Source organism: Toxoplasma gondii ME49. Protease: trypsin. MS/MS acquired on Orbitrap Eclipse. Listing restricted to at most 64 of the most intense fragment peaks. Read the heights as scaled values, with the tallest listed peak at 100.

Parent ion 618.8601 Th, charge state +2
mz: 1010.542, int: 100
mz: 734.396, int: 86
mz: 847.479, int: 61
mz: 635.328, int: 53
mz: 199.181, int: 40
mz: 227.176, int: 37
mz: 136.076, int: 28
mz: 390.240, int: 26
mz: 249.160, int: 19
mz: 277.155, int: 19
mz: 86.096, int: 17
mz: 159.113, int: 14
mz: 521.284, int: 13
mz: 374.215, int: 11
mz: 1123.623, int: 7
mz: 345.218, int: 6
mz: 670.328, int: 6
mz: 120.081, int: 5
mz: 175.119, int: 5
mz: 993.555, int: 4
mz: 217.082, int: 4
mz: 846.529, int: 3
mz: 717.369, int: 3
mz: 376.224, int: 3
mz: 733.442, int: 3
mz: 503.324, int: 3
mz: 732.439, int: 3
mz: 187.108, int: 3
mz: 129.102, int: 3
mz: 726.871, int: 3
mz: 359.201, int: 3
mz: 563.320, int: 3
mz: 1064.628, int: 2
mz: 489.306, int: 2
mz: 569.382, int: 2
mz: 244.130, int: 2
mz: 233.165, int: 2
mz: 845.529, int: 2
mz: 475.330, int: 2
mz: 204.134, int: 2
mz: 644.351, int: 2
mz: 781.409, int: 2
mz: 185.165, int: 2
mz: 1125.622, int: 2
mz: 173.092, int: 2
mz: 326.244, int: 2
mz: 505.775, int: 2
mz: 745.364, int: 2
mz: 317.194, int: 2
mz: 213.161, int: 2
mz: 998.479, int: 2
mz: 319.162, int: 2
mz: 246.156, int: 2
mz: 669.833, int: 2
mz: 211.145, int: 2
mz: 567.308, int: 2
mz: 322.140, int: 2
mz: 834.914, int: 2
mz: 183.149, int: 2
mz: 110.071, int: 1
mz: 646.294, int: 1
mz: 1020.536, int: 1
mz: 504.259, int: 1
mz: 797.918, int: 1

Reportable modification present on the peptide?
No, none to report.

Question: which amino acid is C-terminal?
Arginine, symbol R.

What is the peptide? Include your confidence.
LLYLVNFGAAR
Estimated probability: 99%

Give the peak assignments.
imm L/I 86.096
imm F 120.081
imm Y 136.076
y1 175.119
internal-LV-CO 185.165
a2 199.181
internal-LV 213.161
b2 227.176
y2 246.156
internal-LY-CO 249.160
internal-LY 277.155
y3 317.194
y4 374.215
internal-YLV 376.224
b3 390.240
a4 475.330
internal-LYLV 489.306
b4 503.324
y5-NH3 504.259
y9++ 505.775
y5 521.284
y6 635.328
y7-NH3 717.369
y7 734.396
y8 847.479
y9 1010.542
y10 1123.623
Probable co-eluting peptide: TAAFLYPIIAR, 2+, precursor 618.36. Ions: b2 173.092, b3 244.130, y5 569.382, y6 732.439, y7 845.529